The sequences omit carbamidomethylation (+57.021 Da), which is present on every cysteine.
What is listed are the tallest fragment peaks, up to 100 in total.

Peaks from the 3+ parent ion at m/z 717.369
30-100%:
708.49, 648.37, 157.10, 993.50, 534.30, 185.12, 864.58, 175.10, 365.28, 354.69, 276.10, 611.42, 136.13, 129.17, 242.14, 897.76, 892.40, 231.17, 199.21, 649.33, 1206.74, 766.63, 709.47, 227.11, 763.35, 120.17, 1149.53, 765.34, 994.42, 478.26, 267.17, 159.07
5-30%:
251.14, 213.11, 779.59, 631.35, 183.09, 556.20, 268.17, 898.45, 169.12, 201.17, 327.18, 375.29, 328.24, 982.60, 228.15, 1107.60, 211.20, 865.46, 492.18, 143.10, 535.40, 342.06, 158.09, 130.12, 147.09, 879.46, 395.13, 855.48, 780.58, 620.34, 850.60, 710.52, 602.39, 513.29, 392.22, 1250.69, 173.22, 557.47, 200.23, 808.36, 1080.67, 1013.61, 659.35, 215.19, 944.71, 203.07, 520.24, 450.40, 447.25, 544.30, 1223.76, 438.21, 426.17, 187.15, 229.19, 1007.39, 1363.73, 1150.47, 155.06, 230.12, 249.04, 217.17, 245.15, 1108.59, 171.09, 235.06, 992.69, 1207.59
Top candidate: GAFFPPAVLTGVTEDNPVYR
Reliability: confident
Modified residues: none
Chemical formula: C100H148N24O29
Matched intensity: 32%
Backbone bonds with an ion: 13 of 19
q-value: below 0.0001
Measured neutral mass: 2149.085 Da
Peak labels:
120.17: F immonium
129.17: b2
136.13: Y immonium
157.10: y1-H2O
175.10: y1
276.10: b3
520.24: b5
534.30: y4
535.40: y4 13C
631.35: y5-NH3
648.37: y5
649.33: y5 13C
763.35: y6
864.58: y16++
892.40: y7
993.50: y8
994.42: y8 13C
1149.53: y10
1150.47: y10 13C
1250.69: y11
1363.73: y12

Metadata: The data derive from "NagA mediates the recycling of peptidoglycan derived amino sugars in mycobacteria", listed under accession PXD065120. Species of origin: Mycolicibacterium smegmatis. Sample details: material: whole cells; medium: Middlebrook 7H9; time: mid-exponential phase (OD600 0.8); genotype: wild type. enzyme=trypsin. MS used: Orbitrap Fusion. Expect fragment mass errors of up to 0.5 m/z.